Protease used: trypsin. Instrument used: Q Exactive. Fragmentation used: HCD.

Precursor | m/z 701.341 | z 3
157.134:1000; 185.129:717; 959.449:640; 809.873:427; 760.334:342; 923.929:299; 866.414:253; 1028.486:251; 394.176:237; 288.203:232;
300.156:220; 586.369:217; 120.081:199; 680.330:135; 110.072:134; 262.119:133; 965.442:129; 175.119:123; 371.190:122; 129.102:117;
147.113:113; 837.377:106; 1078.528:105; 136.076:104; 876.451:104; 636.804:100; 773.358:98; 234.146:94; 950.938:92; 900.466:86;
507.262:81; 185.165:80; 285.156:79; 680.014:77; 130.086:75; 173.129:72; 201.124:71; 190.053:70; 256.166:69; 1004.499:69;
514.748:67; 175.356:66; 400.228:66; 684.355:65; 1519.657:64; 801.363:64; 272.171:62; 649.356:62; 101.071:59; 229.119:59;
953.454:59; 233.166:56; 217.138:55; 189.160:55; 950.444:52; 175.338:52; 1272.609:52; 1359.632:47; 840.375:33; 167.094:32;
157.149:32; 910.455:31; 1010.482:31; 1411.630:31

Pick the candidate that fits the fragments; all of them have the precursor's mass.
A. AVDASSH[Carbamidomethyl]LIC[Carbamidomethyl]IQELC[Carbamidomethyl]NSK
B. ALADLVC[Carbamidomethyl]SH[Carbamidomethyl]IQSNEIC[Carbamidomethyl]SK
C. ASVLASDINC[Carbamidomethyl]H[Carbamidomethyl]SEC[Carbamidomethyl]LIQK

B fits best. Matches (b and y ions) = 2 for A, 20 for B and 1 for C.

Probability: 90%
Peak labels: 147.11 = y_1; 234.15 = y_2; 394.18 = y_3; 507.26 = y_4; 837.38 = y_7; 965.44 = y_8; 1078.53 = y_9; 1272.61 = y_10; 636.80 = y_10++; 1359.63 = y_11; 680.33 = y_11++; 1519.66 = y_12; 760.33 = y_12++; 809.87 = y_13++; 866.41 = y_14++; 923.93 = y_15++; 959.45 = y_16++; 185.13 = b_2; 256.17 = b_3; 371.19 = b_4; 129.10 = y_1-H2O; 130.09 = y_1-NH3; 801.36 = y_13-NH3++; 950.44 = y_16-H2O++; 950.94 = y_16-NH3++; 157.13 = a_2; 201.12 = internal DL-CO; 229.12 = internal DL; 300.16 = internal LAD; 101.07 = Imm-Q; 110.07 = Imm-H